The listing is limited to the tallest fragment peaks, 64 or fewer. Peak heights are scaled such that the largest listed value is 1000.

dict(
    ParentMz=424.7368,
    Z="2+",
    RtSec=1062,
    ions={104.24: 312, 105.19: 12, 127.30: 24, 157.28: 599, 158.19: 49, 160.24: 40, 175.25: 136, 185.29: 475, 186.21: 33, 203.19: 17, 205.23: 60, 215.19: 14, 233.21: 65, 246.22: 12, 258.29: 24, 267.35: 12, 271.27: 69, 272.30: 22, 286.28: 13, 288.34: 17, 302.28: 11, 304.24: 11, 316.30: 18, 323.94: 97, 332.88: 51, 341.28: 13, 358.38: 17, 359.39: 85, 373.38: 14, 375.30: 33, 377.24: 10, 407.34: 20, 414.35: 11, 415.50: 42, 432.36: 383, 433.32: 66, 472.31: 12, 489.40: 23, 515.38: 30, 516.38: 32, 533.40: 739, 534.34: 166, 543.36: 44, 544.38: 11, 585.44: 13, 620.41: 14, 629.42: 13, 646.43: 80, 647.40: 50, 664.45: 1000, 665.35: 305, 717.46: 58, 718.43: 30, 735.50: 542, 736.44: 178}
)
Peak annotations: 664.45: y6, 533.40: y5, 157.28: a2, 735.50: y7, 185.29: b2, 432.36: y4, 104.24: imm M, 665.35: y6 iso1, 736.44: y7 iso1, 534.34: y5 iso1, 175.25: y1, 323.94: y6-18^2+, 359.39: y7-18^2+, 271.27: y2-17, 433.32: y4 iso1, 717.46: y7-18, 332.88: y6^2+, 543.36: b6-18, 375.30: y3, 516.38: y5-17, 515.38: y5-18, 544.38: b6-18 iso1
Proposed peptide: LAMTGSIR
Probability correct: 99%
Modifications: none
Elemental formula: C35H65N11O11S
Matched intensity: 87%
Species: Ruminiclostridium cellulolyticum
Order not shown by the fragments: S6-I7

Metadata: Recorded for this sample: organism: Ruminiclostridium cellulolyticum + Desulfovibrio vulgaris + Methanospirillum hungatei + Methanosaeta concilii; strain: H10 + Hildenborough + JF-1 + GP6; material: cells (quad-culture cell pellet); medium: modified VM medium with 10 g/L cellulose. Proteins were digested with trypsin. Fragmentation by HCD; spectra measured on LTQ Orbitrap Elite. Fragment tolerance: 0.5 m/z.